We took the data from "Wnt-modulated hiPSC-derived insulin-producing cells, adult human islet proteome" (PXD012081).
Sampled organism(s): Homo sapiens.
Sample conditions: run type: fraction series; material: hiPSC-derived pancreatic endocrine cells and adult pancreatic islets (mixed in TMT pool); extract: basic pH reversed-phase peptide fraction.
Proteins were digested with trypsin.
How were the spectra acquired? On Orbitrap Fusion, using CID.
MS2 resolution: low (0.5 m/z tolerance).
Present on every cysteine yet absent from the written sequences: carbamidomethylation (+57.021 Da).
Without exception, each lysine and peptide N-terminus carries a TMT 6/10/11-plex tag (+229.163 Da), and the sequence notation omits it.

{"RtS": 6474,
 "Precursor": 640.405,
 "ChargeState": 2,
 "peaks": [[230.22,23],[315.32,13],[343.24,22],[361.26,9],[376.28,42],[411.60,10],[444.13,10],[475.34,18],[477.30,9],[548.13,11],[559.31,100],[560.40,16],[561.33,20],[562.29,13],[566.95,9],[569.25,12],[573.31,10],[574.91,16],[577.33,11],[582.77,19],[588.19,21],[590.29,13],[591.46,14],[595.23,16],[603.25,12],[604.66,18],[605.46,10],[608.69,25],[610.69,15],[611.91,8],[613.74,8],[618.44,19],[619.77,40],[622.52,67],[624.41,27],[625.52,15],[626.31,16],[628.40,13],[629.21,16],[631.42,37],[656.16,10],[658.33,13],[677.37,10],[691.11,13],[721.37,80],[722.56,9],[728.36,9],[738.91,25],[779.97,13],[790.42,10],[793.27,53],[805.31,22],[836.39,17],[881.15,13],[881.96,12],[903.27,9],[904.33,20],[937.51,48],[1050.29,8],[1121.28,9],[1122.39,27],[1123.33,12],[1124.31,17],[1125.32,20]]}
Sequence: ITDVFVK (prob. 99%)
PTMs: only the fixed ones
Chemical formula: C55[13C]8H104N10[15N]2O15
Calculated monoisotopic mass: 1278.7953 Da
Intensity explained: 42%
Bonds covered: 6 of 6
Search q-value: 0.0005
Protein match: Protein NDNF (NDNF, Q8TB73)
Location: 350-356
Species: Homo sapiens
Measured neutral mass: 1278.795 Da
Order not fixed by the main ion series: none
Assignments:
315.32: a1
343.24: b1
361.26: y4++
376.28: y1
444.13: b2
475.34: y2
559.31: b3
560.40: b3 13C
622.52: y3
631.42: p-H2O++
658.33: b4
721.37: y4
722.56: y4 13C
805.31: b5
836.39: y5
904.33: b6
937.51: y6